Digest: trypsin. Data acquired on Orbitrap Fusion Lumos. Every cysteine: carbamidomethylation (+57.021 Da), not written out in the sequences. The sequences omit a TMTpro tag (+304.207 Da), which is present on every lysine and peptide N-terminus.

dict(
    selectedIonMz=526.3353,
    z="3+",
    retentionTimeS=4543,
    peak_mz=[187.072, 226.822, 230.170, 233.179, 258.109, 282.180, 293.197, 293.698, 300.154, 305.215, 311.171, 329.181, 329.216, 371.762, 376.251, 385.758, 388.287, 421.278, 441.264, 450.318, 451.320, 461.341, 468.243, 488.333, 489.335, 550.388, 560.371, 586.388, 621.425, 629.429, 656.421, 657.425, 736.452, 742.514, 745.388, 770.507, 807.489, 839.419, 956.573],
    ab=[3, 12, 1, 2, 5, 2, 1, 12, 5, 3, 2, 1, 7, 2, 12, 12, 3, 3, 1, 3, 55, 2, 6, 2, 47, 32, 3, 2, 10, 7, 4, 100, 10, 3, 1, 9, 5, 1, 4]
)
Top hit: ALPAIADAVK [99%]
Modifications: only the fixed ones; Elemental formula: C60[13C]14H127N13[15N]4O19; Monoisotopic mass: 1575.9845 Da; Intensity explained: 81%; Bond coverage: 9 of 9; Precursor neutral mass: 1575.984 Da; Order taken from the database: none
Fragment annotation: 187.072 -> internal AD | 258.109 -> internal ADA | 282.180 -> internal LPA | 300.154 -> internal IAD | 305.215 -> whole tag | 376.251 -> b1+ | 451.320 -> y1+ | 461.341 -> a2+ | 468.243 -> internal PAIAD | 489.335 -> b2+ | 550.388 -> y2+ | 586.388 -> b3+ | 621.425 -> y3+ | 629.429 -> a4+ | 657.425 -> b4+ | 736.452 -> y4+ | 742.514 -> a5+ | 770.507 -> b5+ | 807.489 -> y5+ | 956.573 -> b7+